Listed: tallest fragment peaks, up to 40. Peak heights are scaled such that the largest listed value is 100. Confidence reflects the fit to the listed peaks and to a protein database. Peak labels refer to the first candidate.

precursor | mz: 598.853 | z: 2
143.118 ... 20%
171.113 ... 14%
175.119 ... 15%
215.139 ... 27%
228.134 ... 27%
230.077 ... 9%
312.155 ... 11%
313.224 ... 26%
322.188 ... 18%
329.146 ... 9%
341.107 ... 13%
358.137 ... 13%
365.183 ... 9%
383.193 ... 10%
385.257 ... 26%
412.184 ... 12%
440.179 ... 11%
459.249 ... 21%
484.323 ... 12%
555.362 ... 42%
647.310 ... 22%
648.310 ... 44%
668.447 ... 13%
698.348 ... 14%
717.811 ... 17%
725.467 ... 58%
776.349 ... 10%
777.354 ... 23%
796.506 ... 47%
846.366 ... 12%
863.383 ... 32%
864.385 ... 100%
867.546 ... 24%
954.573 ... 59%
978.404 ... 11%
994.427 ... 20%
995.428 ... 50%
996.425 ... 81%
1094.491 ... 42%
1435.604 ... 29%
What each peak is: y1 175.119, y3 385.257, y4 484.323, y5 555.362, y6 668.447, y7 725.467, y8 796.506, y9 867.546, y10 954.573, b3-18 312.155, b4-18 383.193, a2 215.139
Sequences that fit:
* ELSAAGIAVPIR (0.99)
Modified residues: none | Theoretical neutral mass: 1195.6925 Da | Explained intensity: 33% | Cleavages seen: 9 of 11 | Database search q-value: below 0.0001 | Precursor neutral mass: 1195.691 Da | Residues whose order the peaks leave open: E1-L2, P10-I11

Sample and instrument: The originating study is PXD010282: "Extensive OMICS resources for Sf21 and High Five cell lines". Organisms in this study: Spodoptera frugiperda and Trichoplusia ni. Experimental condition: strain: High Five; material: cells; extract: tryptic peptides, high pH reversed-phase prefractionated; method: MaxQuant Andromeda peak list, HCD FTMS. Cleavage enzyme: trypsin. Processing: isotope clusters collapsed and converted to charge 1; other peaks left as measured.